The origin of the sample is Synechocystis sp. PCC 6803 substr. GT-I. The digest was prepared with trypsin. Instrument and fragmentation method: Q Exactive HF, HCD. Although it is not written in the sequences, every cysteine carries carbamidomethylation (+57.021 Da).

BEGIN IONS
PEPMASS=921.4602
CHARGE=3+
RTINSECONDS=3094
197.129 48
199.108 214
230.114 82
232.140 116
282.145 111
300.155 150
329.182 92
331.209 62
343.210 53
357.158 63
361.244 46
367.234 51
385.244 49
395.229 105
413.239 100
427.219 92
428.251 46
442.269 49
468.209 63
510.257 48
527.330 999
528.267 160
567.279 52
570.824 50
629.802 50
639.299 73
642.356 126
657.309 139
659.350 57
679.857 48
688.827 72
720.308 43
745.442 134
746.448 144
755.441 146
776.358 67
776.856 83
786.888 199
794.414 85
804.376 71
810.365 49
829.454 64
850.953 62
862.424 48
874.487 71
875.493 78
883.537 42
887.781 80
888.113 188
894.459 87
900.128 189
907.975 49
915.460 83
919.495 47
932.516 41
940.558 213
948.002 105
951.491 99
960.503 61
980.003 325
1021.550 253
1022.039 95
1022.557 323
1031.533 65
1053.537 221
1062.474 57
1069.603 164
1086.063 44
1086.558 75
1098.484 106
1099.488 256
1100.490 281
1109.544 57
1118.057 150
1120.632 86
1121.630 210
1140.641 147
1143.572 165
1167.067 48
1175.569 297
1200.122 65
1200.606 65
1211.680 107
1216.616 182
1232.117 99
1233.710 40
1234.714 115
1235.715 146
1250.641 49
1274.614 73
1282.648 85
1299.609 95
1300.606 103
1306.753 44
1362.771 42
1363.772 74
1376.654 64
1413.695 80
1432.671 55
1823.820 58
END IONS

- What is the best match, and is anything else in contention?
  TPTLDEFGSNLTQM[Oxidation]AAEGKLDPVVGR
Match probability: 99%
Close rivals: n/a

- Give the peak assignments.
  y2: 232.140
y3: 331.209
y5: 527.330
y6: 642.356
y7: 755.441
y8: 883.537
y8²⁺: 442.269
y9: 940.558
y10: 1069.603
y11: 1140.641
y11²⁺: 570.824
y12: 1211.680
y13²⁺: 679.857
y15²⁺: 794.414
y16²⁺: 850.953
y17²⁺: 907.975
y18²⁺: 951.491
y19²⁺: 980.003
y20²⁺: 1053.537
y21²⁺: 1118.057
y23²⁺: 1232.117
y24²⁺: 1282.648
y25³⁺: 887.781
b2: 199.108
b3: 300.155
b4: 413.239
b5: 528.267
b6: 657.309
b7: 804.376
b10: 1062.474
b11: 1175.569
y18-CH4SO²⁺: 919.495
y19-CH4SO²⁺: 948.002
y21-CH4SO²⁺: 1086.063
y21-NH3²⁺: 1109.544
y23-CH4SO²⁺: 1200.122
y24-CH4SO²⁺: 1250.641
b3-H2O: 282.145
b4-H2O: 395.229
b5-H2O: 510.257
b6-H2O: 639.299
a4: 385.244
p-CH4SO³⁺: 900.128
p-H2O³⁺: 915.460
internal PV: 197.129
internal TQ: 230.114
internal NLT: 329.182
internal PTLD: 427.219
internal EGKL: 428.251
y25³⁺ 13C: 888.113
y21-CH4SO²⁺ 13C: 1086.558
Looks chimeric with: MGSDSGALVFEPSTVTIK (2+), giving y3 361.244, y7 745.442, y8 874.487, y9 1021.550, y10 1120.632, y11 1233.710